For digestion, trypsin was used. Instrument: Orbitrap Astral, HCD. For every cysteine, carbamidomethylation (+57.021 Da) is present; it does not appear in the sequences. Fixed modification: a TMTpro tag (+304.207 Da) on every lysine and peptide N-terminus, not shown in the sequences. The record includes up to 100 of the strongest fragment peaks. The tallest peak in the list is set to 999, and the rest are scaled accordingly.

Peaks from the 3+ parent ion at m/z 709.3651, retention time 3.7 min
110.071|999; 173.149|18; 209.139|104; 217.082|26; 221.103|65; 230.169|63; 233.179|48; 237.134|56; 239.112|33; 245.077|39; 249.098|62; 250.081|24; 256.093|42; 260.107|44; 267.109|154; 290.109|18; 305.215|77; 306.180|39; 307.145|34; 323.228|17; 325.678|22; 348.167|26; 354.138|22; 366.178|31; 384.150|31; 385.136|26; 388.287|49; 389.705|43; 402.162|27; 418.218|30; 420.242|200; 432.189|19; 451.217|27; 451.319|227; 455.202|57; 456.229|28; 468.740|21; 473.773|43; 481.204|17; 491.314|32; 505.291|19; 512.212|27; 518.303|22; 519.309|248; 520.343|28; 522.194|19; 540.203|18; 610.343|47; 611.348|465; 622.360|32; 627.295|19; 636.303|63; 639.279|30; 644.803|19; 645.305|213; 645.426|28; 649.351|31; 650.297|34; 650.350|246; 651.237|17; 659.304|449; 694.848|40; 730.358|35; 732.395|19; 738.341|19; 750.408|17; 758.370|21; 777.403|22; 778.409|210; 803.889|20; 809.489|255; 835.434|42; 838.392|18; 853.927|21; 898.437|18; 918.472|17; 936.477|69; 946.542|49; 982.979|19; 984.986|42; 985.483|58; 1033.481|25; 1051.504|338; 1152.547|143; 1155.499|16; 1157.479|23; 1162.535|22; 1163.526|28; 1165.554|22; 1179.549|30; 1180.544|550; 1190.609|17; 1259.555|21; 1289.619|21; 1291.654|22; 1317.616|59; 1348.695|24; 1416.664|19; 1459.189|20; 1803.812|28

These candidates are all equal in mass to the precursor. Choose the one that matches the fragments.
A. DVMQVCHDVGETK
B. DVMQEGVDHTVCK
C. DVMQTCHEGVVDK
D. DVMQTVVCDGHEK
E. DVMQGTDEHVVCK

Option: E; peptide: DVMQGTDEHVVCK.

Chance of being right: 99%
Identified fragments: imm(H) 110.071 | int HV-CO 209.139 | int TD 217.082 | int HV 237.134 | int EH-CO 239.112 | int DE 245.077 | int EH-H2O 249.098 | int MQ 260.107 | int EH 267.109 | whole tag 305.215 | y2^2 306.180 | int EHV-H2O 348.167 | int EHV 366.178 | int QGTD 402.162 | b1 420.242 | y1 451.319 | y5^2 473.773 | int DEHV 481.204 | a2 491.314 | b2 519.309 | y2 611.348 | a3 622.360 | b9-H2O^2 650.297 | b3 650.350 | b9^2 659.304 | y10-NH3^2 730.358 | a4 750.408 | b11^2 758.370 | b4 778.409 | y4 809.489 | b5 835.434 | b12^2 838.392 | y12^2 853.927 | b6-H2O 918.472 | b6 936.477 | y5 946.542 | b7-H2O 1033.481 | b7 1051.504 | a8 1152.547 | b8-H2O 1162.535 | b8-NH3 1163.526 | b8 1180.544 | y7 1190.609 | y8 1291.654 | b9 1317.616 | y9 1348.695 | b10 1416.664